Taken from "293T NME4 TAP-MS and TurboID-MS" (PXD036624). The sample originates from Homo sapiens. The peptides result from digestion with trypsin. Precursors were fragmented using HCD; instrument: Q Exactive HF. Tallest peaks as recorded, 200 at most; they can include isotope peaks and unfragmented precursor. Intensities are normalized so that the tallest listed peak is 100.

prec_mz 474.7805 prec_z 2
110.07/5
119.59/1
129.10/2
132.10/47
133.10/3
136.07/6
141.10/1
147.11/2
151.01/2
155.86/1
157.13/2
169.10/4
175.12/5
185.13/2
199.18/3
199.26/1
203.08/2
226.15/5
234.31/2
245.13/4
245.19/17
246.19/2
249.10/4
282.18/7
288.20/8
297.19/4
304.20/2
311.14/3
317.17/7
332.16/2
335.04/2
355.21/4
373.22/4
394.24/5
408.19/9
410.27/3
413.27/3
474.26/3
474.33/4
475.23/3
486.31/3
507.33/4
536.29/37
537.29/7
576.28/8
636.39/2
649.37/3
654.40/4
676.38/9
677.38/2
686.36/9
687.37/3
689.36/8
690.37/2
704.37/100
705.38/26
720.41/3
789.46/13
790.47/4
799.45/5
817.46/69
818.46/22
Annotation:
y1 132.10
y1 isotope 133.10
Y immonium 136.07
internal PA-CO 141.10
internal AL-CO 157.13
internal PA 169.10
internal AL 185.13
b2 226.15
internal PF 245.13
y2 245.19
y2 isotope 246.19
internal PAL 282.18
internal FY 311.14
b5++ 317.17
internal YPA 332.16
b3-H2O 355.21
b3 373.22
internal PFY 408.19
y4 413.27
b4 536.29
b4 isotope 537.29
internal PFYPA 576.28
a6 676.38
a6 isotope 677.38
b6-H2O 686.36
b6-H2O isotope 687.37
internal PFYPAL 689.36
internal PFYPAL isotope 690.37
b6 704.37
b6 isotope 705.38
a7 789.46
a7 isotope 790.47
b7-H2O 799.45
b7 817.46
b7 isotope 818.46
Best match: KPFYPALI
Match probability: 0.99
Chemical formula: C49H73N9O10; Error: -1.7 ppm; Explained intensity: 85%; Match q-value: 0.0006; Source protein: Nucleoside diphosphate kinase, mitochondrial (NME4, O00746); Specificity: one end was not made by the enzyme